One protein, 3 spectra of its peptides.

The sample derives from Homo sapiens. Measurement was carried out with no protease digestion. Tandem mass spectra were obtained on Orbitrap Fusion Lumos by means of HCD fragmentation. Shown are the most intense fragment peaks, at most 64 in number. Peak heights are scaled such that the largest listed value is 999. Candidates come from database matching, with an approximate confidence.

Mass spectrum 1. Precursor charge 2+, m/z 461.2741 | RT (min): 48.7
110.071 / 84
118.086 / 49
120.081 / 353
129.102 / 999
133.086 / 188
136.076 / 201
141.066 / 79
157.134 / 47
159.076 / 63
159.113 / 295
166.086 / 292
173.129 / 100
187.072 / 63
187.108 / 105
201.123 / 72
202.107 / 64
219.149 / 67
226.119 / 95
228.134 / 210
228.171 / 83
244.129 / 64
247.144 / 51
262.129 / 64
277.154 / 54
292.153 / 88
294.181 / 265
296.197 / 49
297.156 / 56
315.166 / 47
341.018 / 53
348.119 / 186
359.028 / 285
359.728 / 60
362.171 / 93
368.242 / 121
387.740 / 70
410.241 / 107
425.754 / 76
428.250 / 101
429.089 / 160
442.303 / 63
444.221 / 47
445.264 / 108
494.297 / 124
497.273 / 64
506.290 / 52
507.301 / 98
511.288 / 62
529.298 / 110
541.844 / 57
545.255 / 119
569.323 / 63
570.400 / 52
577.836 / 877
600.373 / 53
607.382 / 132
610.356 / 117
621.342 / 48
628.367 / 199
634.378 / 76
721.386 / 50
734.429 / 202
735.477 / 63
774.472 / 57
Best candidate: ADKLTVKF [confident]
Peak annotations: imm. F = 120.081, a2 = 159.076, y1 = 166.086, b2 = 187.072, y2-NH3 = 277.154, y2 = 294.181, b3-H2O = 297.156, b3 = 315.166, y6-NH3(2+) = 359.728, y6(2+) = 368.242, b4-H2O = 410.241, y7(2+) = 425.754, b4 = 428.250, internal KLTV = 442.303, y4 = 494.297, b5-H2O = 511.288, b5 = 529.298, a6 = 600.373, y5 = 607.382, b6-H2O = 610.356, b6 = 628.367, y6 = 735.477

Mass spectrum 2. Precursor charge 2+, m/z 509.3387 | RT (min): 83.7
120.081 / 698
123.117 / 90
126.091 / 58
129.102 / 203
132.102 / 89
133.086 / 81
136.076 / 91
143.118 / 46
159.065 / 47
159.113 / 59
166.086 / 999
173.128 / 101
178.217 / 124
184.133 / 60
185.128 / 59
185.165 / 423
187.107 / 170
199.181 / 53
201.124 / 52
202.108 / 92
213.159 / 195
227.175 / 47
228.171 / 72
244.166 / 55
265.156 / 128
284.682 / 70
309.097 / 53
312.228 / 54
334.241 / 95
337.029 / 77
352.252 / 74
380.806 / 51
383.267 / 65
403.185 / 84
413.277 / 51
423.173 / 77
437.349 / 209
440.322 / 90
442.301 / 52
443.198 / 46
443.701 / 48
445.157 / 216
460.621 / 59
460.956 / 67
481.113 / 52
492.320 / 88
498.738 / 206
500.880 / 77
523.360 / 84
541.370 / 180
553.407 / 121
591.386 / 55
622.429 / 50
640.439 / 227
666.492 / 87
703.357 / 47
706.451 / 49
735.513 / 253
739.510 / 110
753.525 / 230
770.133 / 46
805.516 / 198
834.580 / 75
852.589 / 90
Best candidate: IVVKIISVF [confident]
Peak annotations: imm. F = 120.081, internal SV-CO = 159.113, y1 = 166.086, internal IS-CO = 173.128, a2 = 185.165, internal SV = 187.107, internal II-CO = 199.181, internal IS = 201.124, b2 = 213.159, internal II = 227.175, internal VK = 228.171, y2 = 265.156, b3 = 312.228, internal IISV = 413.277, b4 = 440.322, internal KIIS = 442.301, b5 = 553.407, b6 = 666.492, y6 = 706.451, b7-H2O = 735.513, b7 = 753.525, y7 = 805.516, b8-H2O = 834.580, b8 = 852.589

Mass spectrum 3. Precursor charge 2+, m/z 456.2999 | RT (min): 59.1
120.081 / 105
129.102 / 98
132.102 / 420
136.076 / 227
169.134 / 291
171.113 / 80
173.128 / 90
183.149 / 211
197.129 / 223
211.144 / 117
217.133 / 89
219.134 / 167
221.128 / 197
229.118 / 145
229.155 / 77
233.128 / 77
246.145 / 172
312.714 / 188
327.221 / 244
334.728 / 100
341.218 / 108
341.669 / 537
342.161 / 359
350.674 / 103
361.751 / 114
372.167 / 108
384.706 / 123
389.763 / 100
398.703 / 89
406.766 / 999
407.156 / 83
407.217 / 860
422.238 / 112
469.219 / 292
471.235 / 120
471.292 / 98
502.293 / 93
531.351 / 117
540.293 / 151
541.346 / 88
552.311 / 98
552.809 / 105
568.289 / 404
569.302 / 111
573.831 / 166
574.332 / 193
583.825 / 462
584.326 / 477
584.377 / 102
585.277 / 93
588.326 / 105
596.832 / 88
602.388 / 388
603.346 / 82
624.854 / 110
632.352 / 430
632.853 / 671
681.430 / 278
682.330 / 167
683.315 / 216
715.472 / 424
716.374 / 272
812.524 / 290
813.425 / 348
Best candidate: VPLAKGTLI [confident]
Peak annotations: y1 = 132.102, a2 = 169.134, b2 = 197.129, y8(2+) = 406.766, y5 = 531.351, y6-H2O = 584.377, y6 = 602.388, y7 = 715.472, y8 = 812.524
Probably co-isolated: VPFSHVNI [z=2] - y2 = 246.145, b5 = 568.289, y5 = 569.302, y6 = 716.374, y7 = 813.425

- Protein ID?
  HEAT repeat-containing protein 1 (HEATR1, Q9H583).